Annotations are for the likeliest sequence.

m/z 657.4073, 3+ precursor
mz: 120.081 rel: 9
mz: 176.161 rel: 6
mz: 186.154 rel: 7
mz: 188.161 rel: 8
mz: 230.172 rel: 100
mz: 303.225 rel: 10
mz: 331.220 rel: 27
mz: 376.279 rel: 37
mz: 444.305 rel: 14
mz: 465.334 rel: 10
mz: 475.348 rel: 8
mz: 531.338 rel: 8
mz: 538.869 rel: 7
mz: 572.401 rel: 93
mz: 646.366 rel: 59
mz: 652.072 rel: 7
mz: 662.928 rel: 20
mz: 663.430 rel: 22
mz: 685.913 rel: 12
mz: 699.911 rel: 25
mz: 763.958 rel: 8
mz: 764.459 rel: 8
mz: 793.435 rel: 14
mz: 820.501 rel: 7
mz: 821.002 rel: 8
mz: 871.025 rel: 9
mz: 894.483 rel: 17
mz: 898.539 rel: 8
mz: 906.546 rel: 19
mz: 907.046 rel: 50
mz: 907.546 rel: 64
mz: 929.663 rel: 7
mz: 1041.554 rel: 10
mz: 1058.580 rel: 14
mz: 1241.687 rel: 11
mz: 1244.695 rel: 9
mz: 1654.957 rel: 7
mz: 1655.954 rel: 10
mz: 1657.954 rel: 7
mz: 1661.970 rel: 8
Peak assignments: {"376.279": "y1 +K(+229.16)", "475.348": "y2 +V", "572.401": "y3 +P", "929.663": "y4 +K(+229.16)", "465.334": "y4^2+", "538.869": "y5^2+ +F", "662.928": "y7^2+ +FT", "763.958": "y9^2+ +SD", "820.501": "y10^2+ +L", "331.220": "b1 +(+229.16)-T", "444.305": "b2 +L", "531.338": "b3 +S", "646.366": "b4 +D", "793.435": "b5 +F", "894.483": "b6 +T", "1041.554": "b7 +F", "699.911": "b8^2+ +K(+229.16)", "303.225": "a1", "120.081": "immonium F", "230.172": "cleaved tag", "663.430": "y7^2+ M+1", "764.459": "y9^2+ M+1", "821.002": "y10^2+ M+1"}
Best match: (+229.16)-TLSDFTFK(+229.16)PVK(+229.16), almost certain
Formula: C85[13C]12H155N16[15N]3O23
Monoisotopic mass: 1969.1857 Da
Precursor mass error: +7.3 ppm
Bond coverage: 10 of 10
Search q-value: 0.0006
Protein: Putative cell wall binding repeat 2-containing protein (Dhaf_4483, B8FWI6)
Organism: Desulfitobacterium hafniense
Stretches of unproven order: none

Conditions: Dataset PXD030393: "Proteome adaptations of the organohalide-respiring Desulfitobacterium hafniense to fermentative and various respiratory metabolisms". The sample was prepared from Desulfitobacterium hafniense DCB-2. Conditions of this sample: strain: DCB-2; material: cells; extract: OFF-Gel peptide fraction; fraction: 11. The proteins were cleaved with trypsin. Fragment spectra were generated by HCD and measured on Orbitrap Fusion Lumos.